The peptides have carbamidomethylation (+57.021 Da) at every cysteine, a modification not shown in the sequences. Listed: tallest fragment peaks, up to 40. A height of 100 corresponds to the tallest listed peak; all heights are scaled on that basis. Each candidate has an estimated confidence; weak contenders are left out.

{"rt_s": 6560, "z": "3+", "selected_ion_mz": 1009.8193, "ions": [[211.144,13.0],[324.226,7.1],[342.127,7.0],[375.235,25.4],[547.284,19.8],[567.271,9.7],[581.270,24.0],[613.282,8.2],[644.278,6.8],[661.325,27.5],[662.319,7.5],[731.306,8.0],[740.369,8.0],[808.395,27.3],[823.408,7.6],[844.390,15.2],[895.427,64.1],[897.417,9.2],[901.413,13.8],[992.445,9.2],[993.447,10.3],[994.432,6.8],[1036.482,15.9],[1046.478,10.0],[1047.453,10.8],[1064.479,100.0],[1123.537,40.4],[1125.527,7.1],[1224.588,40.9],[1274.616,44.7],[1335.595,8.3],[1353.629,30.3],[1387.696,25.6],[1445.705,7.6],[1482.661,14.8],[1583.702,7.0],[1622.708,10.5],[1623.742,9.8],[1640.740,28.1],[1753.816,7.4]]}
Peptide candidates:
* ATYGNHSLGYPILGTEETLDSFNGDSLR (99%)
Modifications: none | Calculated mass: 3026.4258 Da | Error: +3.4 ppm | Bonds covered: 17 of 27 | Protein match: MlpA (BATR1942_06160, A0ABM5LWN6) | Protein's organism: Bacillus atrophaeus | Neutral mass: 3026.436 Da | Stretches of unproven order: A1-H6, G14-T15, L19-D20, G24-D25, S26-R28
Peak assignments:
211.144  internal-PI
324.226  internal-PIL
375.235  y3
547.284  y5
581.270  b11^2+
644.278  b6
661.325  y6
731.306  b7
808.395  y7
844.390  b8
895.427  y8
901.413  b9
992.445  y9-H2O
993.447  y9-H2O iso1
1036.482  a10
1046.478  b10-H2O
1047.453  b10-NH3
1064.479  b10
1123.537  y10
1224.588  y11
1274.616  b12
1353.629  y12
1387.696  b13
1482.661  y13
1640.740  y15
1753.816  y16

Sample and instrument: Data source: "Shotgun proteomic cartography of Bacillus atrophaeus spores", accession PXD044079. The sample originates from Bacillus atrophaeus ATCC 9372. Experimental condition: strain: ATCC 9372; material: spores; extract: SDS-PAGE single band, trypsin digest. Protease for the digest: trypsin. The peptides were measured on Q Exactive HF.